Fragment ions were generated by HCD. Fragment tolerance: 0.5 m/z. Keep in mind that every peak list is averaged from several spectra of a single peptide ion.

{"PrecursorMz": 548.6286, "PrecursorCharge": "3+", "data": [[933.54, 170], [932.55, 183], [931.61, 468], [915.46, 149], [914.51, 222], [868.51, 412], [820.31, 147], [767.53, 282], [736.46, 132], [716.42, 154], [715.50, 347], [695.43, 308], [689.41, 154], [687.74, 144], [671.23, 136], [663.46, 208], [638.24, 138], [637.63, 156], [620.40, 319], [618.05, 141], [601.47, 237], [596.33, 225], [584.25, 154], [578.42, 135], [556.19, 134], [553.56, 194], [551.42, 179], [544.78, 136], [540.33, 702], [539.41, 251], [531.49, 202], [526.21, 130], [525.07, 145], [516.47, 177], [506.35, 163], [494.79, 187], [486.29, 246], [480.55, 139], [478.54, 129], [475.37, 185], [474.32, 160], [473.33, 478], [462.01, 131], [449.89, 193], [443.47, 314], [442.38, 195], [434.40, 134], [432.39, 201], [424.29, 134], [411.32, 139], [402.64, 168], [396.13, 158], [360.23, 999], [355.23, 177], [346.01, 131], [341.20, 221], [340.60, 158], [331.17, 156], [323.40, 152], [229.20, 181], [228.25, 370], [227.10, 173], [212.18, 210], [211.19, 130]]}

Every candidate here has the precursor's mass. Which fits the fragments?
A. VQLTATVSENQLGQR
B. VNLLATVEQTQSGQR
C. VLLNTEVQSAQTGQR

The peptide is VQLTATVSENQLGQR (A). Matching the b and y ions to the spectrum gives 8 for A, 5 for B and 3 for C.

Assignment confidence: almost certain
Peak labels: 211.19 -> b2-NH3 | 228.25 -> b2 | 360.23 -> y3 | 442.38 -> b4 | 473.33 -> y4 | 474.32 -> y4 isotope | 601.47 -> y5 | 715.50 -> y6 | 716.42 -> y6 isotope | 931.61 -> y8 | 932.55 -> y8 isotope